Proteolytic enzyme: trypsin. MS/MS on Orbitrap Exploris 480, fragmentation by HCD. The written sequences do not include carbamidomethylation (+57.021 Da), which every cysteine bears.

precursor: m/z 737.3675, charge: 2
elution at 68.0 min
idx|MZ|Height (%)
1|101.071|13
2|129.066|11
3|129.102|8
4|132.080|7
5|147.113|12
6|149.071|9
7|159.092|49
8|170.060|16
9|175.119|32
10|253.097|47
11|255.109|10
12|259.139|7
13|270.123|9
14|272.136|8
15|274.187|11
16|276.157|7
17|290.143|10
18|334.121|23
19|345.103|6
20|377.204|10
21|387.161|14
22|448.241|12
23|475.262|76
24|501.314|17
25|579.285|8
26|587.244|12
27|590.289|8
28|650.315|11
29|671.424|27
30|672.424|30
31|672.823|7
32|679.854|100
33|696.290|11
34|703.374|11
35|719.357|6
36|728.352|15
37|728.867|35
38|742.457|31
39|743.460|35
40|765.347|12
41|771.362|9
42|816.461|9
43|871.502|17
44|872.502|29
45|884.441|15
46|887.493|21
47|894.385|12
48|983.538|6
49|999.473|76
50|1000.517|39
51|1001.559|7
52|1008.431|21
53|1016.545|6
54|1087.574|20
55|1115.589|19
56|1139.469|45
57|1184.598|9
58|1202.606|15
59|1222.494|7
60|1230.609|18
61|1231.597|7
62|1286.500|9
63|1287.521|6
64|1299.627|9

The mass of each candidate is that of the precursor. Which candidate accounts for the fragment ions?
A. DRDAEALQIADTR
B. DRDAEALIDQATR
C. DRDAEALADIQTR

B. In terms of matched b and y ions, the counts are 14 for A, 18 for B and 14 for C.

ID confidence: 99%
What each peak is:
mz,ion
101.071,imm. Q
175.119,y1
255.109,b2-NH3
259.139,y2-NH3
272.136,b2
387.161,b3
475.262,y4
587.244,b5
590.289,y5
650.315,b12^2
679.854,y12^2
703.374,y6
771.362,b7
816.461,y7
884.441,b8
887.493,y8
999.473,b9
1016.545,y9
1087.574,y10
1184.598,y11-H2O
1202.606,y11
1299.627,b12
Apparently also in the isolation window: WM[+15.9949]MNEDAMATEK (2+, m/z 736.80): y1 147.113, y2 276.157, b2 334.121, y3 377.204, y4 448.241, y7 765.347, y8 894.385, y9 1008.431, y10 1139.469, y11 1286.500